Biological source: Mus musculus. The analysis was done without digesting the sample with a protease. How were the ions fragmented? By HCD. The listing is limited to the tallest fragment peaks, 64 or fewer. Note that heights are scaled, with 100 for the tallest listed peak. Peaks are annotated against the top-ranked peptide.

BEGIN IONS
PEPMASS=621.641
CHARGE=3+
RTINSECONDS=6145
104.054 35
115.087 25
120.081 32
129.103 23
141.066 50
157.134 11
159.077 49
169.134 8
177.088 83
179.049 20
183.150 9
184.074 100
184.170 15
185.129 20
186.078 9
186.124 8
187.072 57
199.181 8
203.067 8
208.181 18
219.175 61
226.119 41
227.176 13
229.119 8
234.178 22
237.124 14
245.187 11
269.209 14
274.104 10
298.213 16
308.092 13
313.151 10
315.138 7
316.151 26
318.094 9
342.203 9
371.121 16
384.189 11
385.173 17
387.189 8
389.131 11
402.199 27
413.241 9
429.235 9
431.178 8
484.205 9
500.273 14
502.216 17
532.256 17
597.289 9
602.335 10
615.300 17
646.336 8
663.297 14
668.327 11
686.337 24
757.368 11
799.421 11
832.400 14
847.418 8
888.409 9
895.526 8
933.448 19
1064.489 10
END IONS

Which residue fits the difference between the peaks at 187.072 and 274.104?
Observed 87.032, residue mass 87.032, matched to serine (S).

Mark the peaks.
mz,ion
104.054,imm M
159.077,a2
177.088,y2
187.072,b2
274.104,b3
298.213,internal LLA
313.151,internal PQS
316.151,internal SDL
318.094,internal DSD
342.203,internal DLL
371.121,b4-H2O
384.189,y4-H2O
385.173,y4-NH3
389.131,b4
402.199,y4
413.241,internal DLLA
429.235,internal SDLL
431.178,internal DSDL
484.205,b5-H2O
502.216,b5
597.289,b6-H2O
615.300,b6
668.327,b7-H2O
686.337,b7
757.368,y7-H2O
799.421,b8
832.400,y8
933.448,y9
1064.489,y10

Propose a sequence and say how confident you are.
{"ADSDLLALMTGKMNPQSA": "very high"}